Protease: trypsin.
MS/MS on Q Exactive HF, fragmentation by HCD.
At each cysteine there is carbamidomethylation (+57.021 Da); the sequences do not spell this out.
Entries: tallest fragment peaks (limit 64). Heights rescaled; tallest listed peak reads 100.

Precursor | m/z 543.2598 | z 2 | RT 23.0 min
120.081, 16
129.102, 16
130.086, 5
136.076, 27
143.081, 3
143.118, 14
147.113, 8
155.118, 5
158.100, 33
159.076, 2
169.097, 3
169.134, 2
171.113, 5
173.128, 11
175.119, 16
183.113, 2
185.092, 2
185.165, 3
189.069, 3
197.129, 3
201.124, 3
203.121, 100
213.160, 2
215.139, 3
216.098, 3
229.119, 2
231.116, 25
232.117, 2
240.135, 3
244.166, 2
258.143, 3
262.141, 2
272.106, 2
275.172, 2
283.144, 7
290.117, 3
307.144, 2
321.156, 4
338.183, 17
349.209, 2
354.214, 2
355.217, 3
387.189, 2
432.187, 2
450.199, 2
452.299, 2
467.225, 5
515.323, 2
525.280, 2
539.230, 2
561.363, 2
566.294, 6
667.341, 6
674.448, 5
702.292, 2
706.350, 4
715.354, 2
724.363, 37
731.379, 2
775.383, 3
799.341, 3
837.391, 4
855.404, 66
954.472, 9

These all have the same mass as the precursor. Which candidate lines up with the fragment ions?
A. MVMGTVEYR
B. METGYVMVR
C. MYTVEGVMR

MVMGTVEYR, choice A. Matching b and y ions: 9 for A, 2 for B and 2 for C.

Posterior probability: 99%
Explained peaks:
mz,ion
175.12,y1
338.18,y2
467.23,y3
566.29,y4
667.34,y5
724.36,y6
855.40,y7
954.47,y8
231.12,b2
321.16,y2-NH3
450.20,y3-NH3
706.35,y6-H2O
837.39,y7-H2O
203.12,a2
159.08,int. GT
173.13,int. TV-CO
183.11,int. TV-H2O
189.07,int. MG
201.12,int. TV
229.12,int. VE
240.14,int. GTV-H2O
258.14,int. GTV
272.11,int. MGT-H2O
290.12,int. MGT
387.19,int. GTVE
136.08,imm(Y)
232.12,b2 13C